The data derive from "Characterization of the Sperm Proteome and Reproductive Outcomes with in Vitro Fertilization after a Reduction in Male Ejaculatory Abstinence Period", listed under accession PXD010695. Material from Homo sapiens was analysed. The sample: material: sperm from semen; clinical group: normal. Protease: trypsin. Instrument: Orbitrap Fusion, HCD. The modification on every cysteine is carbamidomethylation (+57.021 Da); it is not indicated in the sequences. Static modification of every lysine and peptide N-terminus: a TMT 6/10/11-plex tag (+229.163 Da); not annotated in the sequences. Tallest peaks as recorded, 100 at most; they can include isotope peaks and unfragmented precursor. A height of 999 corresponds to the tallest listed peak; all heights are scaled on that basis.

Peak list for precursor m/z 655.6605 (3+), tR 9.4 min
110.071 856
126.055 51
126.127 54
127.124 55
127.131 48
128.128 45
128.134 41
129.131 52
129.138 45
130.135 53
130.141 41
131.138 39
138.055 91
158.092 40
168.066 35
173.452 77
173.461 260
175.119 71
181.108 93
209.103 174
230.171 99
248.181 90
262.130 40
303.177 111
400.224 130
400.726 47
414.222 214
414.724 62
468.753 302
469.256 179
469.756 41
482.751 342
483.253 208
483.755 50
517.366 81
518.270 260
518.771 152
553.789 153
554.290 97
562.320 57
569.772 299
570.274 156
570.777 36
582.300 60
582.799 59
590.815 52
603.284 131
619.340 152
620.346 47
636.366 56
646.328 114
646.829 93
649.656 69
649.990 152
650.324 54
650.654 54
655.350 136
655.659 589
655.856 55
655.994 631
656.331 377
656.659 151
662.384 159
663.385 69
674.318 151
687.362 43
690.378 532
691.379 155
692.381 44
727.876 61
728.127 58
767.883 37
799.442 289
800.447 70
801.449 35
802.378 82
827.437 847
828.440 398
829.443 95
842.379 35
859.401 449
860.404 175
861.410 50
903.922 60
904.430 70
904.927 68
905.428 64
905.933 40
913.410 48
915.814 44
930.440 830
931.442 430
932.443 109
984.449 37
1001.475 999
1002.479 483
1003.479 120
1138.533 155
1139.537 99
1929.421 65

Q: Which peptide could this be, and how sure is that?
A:
1. FGQGAHHAAGQAGNEAGR (very strong, 99%)

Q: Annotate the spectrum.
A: imm(H) = 110.071, tag reporter = 126.127, tag reporter = 127.124, tag reporter = 127.131, tag reporter = 128.128, tag reporter = 128.134, tag reporter = 129.131, tag reporter = 129.138, tag reporter = 130.135, tag reporter = 130.141, tag reporter = 131.138, y1-NH3 = 158.092, y1 = 175.119, internal AH-CO = 181.108, internal AH = 209.103, cleaved tag = 230.171, y3 = 303.177, b6 2+ = 414.222, b6 2+ iso1 = 414.724, b7 2+ = 482.751, b7 2+ iso1 = 483.253, b7 2+ iso2 = 483.755, b8 2+ = 518.270, b8 2+ iso1 = 518.771, b9 2+ = 553.789, b9 2+ iso1 = 554.290, b3 = 562.320, y12 2+ = 569.772, y12 2+ iso1 = 570.274, y12 2+ iso2 = 570.777, b10 2+ = 582.300, b10 2+ iso1 = 582.799, y6 = 603.284, b4 = 619.340, b4 iso1 = 620.346, b11 2+ = 646.328, b11 2+ iso1 = 646.829, p-H2O 3+ = 649.656, p-NH3 3+ = 649.990, p-NH3 3+ iso1 = 650.324, p-NH3 3+ iso2 = 650.654, p 3+ = 655.659, p 3+ iso1 = 655.994, p 3+ iso2 = 656.331, a5 = 662.384, a5 iso1 = 663.385, y7 = 674.318, b5 = 690.378, b5 iso1 = 691.379, b5 iso2 = 692.381, a6 = 799.442, a6 iso1 = 800.447, a6 iso2 = 801.449, y8 = 802.378, b6 = 827.437, b6 iso1 = 828.440, b6 iso2 = 829.443, y9-NH3 = 842.379, y9 = 859.401, y9 iso1 = 860.404, y9 iso2 = 861.410, y10-NH3 = 913.410, y10 = 930.440, y10 iso1 = 931.442, y10 iso2 = 932.443, y11-NH3 = 984.449, y11 = 1001.475, y11 iso1 = 1002.479, y11 iso2 = 1003.479, y12 = 1138.533, y12 iso1 = 1139.537

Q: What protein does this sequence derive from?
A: Suprabasin (SBSN, Q6UWP8), residues 242 to 259.